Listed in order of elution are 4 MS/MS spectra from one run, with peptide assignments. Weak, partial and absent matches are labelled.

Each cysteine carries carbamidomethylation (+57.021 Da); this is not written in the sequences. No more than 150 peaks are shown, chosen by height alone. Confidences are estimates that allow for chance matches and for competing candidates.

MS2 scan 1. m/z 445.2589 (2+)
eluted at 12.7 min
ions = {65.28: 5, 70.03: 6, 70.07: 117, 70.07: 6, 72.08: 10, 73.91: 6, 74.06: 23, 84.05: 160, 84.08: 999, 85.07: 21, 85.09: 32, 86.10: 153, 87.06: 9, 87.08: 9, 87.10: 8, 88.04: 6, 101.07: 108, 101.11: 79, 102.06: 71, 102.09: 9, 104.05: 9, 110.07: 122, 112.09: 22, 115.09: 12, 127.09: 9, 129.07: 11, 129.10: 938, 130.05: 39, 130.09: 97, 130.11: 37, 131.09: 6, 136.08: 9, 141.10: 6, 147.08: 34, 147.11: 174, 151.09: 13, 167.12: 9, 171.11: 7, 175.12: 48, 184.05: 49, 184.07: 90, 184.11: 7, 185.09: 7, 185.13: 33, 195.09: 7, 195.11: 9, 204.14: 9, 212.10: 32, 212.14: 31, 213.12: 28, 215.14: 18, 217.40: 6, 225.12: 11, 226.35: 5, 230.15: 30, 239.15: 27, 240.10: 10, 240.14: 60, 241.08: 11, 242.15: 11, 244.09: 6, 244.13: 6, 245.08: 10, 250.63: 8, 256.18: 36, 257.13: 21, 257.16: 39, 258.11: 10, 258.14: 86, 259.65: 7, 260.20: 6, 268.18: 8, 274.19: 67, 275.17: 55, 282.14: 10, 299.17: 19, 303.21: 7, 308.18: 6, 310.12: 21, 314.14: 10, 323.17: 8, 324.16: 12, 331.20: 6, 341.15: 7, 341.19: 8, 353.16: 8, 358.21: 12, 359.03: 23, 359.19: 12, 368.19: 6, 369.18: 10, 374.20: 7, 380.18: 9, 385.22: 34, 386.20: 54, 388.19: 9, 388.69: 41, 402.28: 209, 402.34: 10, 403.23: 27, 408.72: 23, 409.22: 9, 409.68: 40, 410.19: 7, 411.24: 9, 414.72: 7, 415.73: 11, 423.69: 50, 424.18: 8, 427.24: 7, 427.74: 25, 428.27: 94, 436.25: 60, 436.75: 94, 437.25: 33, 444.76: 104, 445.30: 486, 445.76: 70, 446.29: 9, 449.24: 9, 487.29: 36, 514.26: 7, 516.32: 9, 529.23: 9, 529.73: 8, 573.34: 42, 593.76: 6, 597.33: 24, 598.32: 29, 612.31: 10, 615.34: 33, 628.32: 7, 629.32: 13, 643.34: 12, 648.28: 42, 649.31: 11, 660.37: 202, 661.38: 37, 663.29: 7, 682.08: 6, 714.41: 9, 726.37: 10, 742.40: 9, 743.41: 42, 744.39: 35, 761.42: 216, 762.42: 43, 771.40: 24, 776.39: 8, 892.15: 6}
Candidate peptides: {"KTSGLQQK": "confident"}
Molecular formula: C37H68N12O13
Mass error: +0.4 ppm
Stretches of unproven order: none
Marked peaks: y1 = 147.11, y2 = 275.17, y3 = 403.23, y4 = 516.32, y5 = 573.34, y6 = 660.37, y7 = 761.42, b2 = 230.15, b4 = 374.20, b5 = 487.29, b6 = 615.34, b6^2+ = 308.18, b7 = 743.41, y1-18 = 129.10, y1-17 = 130.09, y2-18 = 257.16, y2-17 = 258.14, y3-18 = 385.22, y3-17 = 386.20, y6-17 = 643.34, y7-17 = 744.39, b2-18 = 212.14, b2-17 = 213.12, b3-18 = 299.17, b6-17 = 598.32, b7-17 = 726.37, a1 = 101.11, p-18^2+ = 436.25, p-17^2+ = 436.75, internal TSGL = 359.19, immonium T = 74.06, immonium Q-17 = 84.05, immonium K-17 = 84.08, immonium L/I = 86.10, immonium Q = 101.07, immonium K-17 13C = 85.09, immonium L/I 13C = 87.10, y1-18 13C = 130.11, y1-17 13C = 131.09, p-17^2+ 13C = 437.25, y6 13C = 661.38, y7 13C = 762.42

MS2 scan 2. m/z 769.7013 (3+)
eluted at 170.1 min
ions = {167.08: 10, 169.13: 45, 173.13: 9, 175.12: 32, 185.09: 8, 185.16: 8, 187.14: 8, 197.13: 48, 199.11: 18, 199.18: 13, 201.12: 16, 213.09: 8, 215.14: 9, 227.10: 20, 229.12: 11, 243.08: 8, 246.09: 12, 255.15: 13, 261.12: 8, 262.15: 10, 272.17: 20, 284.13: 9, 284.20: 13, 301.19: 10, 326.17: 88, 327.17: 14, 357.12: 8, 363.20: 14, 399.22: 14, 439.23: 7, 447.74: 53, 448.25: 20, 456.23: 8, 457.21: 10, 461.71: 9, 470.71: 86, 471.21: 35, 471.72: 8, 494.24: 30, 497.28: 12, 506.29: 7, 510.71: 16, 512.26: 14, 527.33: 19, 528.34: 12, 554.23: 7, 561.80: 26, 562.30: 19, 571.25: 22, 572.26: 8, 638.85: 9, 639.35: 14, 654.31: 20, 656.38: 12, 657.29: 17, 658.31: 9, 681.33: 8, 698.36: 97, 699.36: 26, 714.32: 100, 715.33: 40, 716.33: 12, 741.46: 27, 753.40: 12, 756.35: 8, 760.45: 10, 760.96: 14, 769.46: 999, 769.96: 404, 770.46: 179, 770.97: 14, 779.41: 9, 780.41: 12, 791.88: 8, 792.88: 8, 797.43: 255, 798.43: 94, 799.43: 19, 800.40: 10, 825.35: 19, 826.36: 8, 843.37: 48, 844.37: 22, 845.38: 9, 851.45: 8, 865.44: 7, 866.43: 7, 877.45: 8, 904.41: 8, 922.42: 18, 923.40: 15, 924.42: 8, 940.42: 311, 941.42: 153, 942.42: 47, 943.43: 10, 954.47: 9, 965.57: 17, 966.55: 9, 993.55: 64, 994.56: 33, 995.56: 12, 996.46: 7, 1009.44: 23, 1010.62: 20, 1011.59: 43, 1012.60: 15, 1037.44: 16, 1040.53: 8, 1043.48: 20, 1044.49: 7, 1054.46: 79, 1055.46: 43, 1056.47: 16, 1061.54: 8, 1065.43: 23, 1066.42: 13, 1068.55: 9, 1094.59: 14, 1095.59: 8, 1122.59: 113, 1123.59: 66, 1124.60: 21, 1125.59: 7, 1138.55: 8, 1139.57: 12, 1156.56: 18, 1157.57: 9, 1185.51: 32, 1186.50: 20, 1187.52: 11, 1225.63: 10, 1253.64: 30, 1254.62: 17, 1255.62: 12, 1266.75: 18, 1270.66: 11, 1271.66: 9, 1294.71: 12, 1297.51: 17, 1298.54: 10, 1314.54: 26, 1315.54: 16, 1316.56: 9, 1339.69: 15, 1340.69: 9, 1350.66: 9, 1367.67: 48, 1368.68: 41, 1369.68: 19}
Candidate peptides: {"NGQRLEVPVEMNPEGYMTSR": "confident"}
Molecular formula: C96H155N29O33S2
Mass error: +1.6 ppm
Stretches of unproven order: N1-R4, L5-E6, G15-Y16
Marked peaks: y1 = 175.12, y2 = 262.15, y3 = 363.20, y4 = 494.24, y6 = 714.32, y7 = 843.37, y8 = 940.42, y8^2+ = 470.71, y9 = 1054.46, y10 = 1185.51, y11 = 1314.54, b4 = 456.23, b6 = 698.36, b7 = 797.43, b7^2+ = 399.22, b8^2+ = 447.74, b9 = 993.55, b9^2+ = 497.28, b10 = 1122.59, b10^2+ = 561.80, b11 = 1253.64, b12 = 1367.67, y8-18 = 922.42, y8-17 = 923.40, y8-18^2+ = 461.71, y9-17 = 1037.44, y11-17 = 1297.51, b6-17 = 681.33, b7-18 = 779.41, b8-17 = 877.45, b8-17^2+ = 439.23, b12-17 = 1350.66, a11 = 1225.63, internal VP-28 = 169.13, internal VP = 197.13, internal PE-28 = 199.11, internal EV-28 = 201.12, internal PE = 227.10, internal EV = 229.12, internal MN = 246.09, internal PEG = 284.13, internal EVP = 326.17, internal PVEM = 457.21, internal EVP 13C = 327.17, b8^2+ 13C = 448.25, y8^2+ 13C = 471.21, y8^2+ 13C2 = 471.72, b10^2+ 13C = 562.30, b6 13C = 699.36, y6 13C = 715.33, y6 13C2 = 716.33, b7 13C = 798.43, b7 13C2 = 799.43, y7 13C = 844.37, y8 13C = 941.42, y8 13C2 = 942.42, b9 13C = 994.56, b9 13C2 = 995.56, y9 13C = 1055.46, y9 13C2 = 1056.47, b10 13C = 1123.59, b10 13C2 = 1124.60, b10 13C3 = 1125.59, y10 13C = 1186.50, y11 13C = 1315.54, b12 13C = 1368.68, b12 13C2 = 1369.68

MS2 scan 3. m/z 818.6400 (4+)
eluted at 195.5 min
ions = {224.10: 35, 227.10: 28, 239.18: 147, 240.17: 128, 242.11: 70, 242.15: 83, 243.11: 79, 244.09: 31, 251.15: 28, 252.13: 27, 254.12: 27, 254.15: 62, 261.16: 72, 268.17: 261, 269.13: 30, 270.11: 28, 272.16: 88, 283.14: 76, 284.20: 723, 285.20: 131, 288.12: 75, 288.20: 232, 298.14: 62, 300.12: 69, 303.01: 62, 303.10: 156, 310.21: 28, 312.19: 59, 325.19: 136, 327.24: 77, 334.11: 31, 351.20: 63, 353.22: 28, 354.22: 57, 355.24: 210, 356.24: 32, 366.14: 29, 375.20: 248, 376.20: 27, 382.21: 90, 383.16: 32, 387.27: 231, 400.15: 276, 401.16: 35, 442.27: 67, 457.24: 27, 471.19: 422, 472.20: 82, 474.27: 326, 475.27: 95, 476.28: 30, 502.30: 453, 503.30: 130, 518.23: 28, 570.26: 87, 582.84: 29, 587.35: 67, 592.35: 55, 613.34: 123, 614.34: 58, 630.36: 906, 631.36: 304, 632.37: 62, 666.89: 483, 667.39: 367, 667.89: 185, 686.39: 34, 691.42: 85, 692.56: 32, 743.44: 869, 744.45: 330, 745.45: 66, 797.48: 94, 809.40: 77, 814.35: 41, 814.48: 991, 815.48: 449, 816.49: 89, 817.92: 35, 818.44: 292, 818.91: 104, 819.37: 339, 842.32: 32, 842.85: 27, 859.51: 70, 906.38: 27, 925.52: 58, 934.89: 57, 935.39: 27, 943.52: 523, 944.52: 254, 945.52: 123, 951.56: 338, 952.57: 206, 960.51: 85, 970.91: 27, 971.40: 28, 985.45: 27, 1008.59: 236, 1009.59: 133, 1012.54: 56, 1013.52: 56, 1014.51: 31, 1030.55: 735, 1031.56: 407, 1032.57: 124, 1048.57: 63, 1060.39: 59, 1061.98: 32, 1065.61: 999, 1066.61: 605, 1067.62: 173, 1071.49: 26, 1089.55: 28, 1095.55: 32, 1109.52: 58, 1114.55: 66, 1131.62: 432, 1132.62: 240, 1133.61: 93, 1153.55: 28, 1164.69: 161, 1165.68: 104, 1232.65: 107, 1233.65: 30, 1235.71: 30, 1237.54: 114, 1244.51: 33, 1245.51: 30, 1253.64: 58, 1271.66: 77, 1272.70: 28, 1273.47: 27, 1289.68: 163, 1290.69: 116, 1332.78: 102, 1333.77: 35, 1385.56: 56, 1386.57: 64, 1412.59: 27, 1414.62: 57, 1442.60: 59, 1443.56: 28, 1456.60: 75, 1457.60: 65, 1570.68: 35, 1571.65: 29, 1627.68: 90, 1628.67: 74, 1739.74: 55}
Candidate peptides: {"AVLASMDNENMHTPDIGGQGTTSEAIQDVIR via the M+1 peak": "likely", "AVLASMDN[Deamidated]ENMHTPDIGGQGTTSEAIQDVIR": "unlikely", "AVLASMDNEN[Deamidated]MHTPDIGGQGTTSEAIQDVIR": "unlikely"}
Marked peaks, assuming the first: y2 = 288.20, y3 = 387.27, y4 = 502.30, y5 = 630.36, y6 = 743.44, y7 = 814.48, y8 = 943.52, y9 = 1030.55, y11 = 1232.65, y12 = 1289.68, b3 = 284.20, b4 = 355.24, b5 = 442.27, b13 = 1414.62, y5-17 = 613.34, y8-18 = 925.52, y9-18 = 1012.54, y9-17 = 1013.52, y12-18 = 1271.66, b21-17^2+ = 1061.98, a4 = 327.24, internal IQ = 242.15, internal GGQ = 243.11, internal NE = 244.09, internal LAS-18 = 254.15, internal SEA-18 = 270.11, internal LAS = 272.16, internal SEA = 288.12, internal SMD = 334.11, b3 13C = 285.20, b4 13C = 356.24, y4 13C = 503.30, y5-17 13C = 614.34, y5 13C = 631.36, y5 13C2 = 632.37, y6 13C = 744.45, y6 13C2 = 745.45, y7 13C = 815.48, y7 13C2 = 816.49, y8 13C = 944.52, y8 13C2 = 945.52, y9 13C = 1031.56, y9 13C2 = 1032.57, y11 13C = 1233.65, y12 13C = 1290.69

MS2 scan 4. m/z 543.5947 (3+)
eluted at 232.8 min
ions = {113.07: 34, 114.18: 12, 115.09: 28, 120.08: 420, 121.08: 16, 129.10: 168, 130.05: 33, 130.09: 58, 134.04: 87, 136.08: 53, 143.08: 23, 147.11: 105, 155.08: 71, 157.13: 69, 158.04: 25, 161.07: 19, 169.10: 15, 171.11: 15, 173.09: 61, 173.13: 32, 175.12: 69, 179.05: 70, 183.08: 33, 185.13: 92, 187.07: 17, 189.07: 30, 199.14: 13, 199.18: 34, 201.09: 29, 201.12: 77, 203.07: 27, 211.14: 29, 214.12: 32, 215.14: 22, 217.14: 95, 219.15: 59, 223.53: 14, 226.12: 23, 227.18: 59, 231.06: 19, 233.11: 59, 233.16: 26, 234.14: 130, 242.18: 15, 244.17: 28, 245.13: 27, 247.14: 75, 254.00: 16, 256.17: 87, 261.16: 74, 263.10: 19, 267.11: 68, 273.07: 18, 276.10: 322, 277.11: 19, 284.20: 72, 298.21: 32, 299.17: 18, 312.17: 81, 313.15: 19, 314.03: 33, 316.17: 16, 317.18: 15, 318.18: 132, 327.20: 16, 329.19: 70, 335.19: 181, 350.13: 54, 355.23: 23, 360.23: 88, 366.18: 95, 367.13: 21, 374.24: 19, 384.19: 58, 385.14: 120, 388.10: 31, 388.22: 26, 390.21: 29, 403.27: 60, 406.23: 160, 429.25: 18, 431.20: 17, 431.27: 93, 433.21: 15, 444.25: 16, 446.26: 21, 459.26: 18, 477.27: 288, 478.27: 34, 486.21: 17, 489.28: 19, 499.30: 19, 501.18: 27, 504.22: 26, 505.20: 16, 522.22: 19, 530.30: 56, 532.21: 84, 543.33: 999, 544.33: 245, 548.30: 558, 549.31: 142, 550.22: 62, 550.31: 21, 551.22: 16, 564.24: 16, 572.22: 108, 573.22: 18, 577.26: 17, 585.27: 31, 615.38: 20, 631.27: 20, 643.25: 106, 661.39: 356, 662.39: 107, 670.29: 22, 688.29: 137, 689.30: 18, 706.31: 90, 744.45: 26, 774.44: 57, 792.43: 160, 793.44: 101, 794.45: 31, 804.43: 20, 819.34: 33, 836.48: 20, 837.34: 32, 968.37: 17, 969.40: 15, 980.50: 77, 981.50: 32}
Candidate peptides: {"EASDFVGMMLAAATSK": "confident"}
Molecular formula: C69H113N17O24S2
Mass error: +2.3 ppm
Stretches of unproven order: E1-A2, S3-F5
Marked peaks: y1 = 147.11, y2 = 234.14, y3 = 335.19, y4 = 406.23, y5 = 477.27, y6 = 548.30, y7 = 661.39, y8 = 792.43, y10 = 980.50, b2 = 201.09, b5 = 550.22, b7 = 706.31, b8 = 837.34, y1-18 = 129.10, y1-17 = 130.09, y3-18 = 317.18, y4-18 = 388.22, y5-18 = 459.26, y6-18 = 530.30, b2-18 = 183.08, b4-18 = 385.14, b5-18 = 532.21, b6-18 = 631.27, b7-18 = 688.29, b8-18 = 819.34, a2 = 173.09, a5 = 522.22, internal AA-28 = 115.09, internal AA = 143.08, internal LA-28 = 157.13, internal GM-28 = 161.07, internal LA = 185.13, internal GM = 189.07, internal SD = 203.07, internal AAA = 214.12, internal ML-28 = 217.14, internal FV-28 = 219.15, internal ML = 245.13, internal FV = 247.14, internal LAA = 256.17, internal MLA = 316.17, internal LAAA = 327.20, internal SDF = 350.13, immonium F = 120.08, immonium F 13C = 121.08, y5 13C = 478.27, y6 13C = 549.31, y6 13C2 = 550.31, b5 13C = 551.22, y7 13C = 662.39, b7-18 13C = 689.30, y8 13C = 793.44, y8 13C2 = 794.45, y10 13C = 981.50

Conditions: The analysed material came from Homo sapiens. Recorded for this sample: material: high-grade serous ovarian tumour tissue; clinical group: high-grade serous ovarian cancer. Peptides were produced with trypsin as the protease. Peptides were fragmented with HCD.